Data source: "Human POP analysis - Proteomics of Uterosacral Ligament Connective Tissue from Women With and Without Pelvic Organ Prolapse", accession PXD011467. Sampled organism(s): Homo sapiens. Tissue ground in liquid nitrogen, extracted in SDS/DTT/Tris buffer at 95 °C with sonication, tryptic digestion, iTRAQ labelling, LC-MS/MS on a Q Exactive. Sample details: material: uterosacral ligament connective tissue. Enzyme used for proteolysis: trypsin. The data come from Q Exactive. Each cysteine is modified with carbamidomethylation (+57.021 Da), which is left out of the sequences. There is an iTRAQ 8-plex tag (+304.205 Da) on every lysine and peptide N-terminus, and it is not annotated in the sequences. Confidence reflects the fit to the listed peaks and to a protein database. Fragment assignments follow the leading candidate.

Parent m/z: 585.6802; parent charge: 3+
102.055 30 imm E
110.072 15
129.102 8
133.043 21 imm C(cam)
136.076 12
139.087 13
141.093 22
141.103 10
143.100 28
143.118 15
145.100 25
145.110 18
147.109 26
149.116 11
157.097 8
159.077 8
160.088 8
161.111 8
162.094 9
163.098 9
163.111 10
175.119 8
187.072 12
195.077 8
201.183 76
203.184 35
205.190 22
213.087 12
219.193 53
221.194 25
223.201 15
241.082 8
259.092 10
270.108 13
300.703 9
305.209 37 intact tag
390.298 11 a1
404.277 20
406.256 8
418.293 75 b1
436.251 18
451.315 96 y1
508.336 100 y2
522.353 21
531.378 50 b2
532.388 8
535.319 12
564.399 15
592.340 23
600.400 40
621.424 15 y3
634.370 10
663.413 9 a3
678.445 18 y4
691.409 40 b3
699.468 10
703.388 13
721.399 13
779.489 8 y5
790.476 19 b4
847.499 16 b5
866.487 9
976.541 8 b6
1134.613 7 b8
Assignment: ILCVGETGIGK (75%); or ILCVGETGLGK (25%)
Measured neutral mass: 1754.019 Da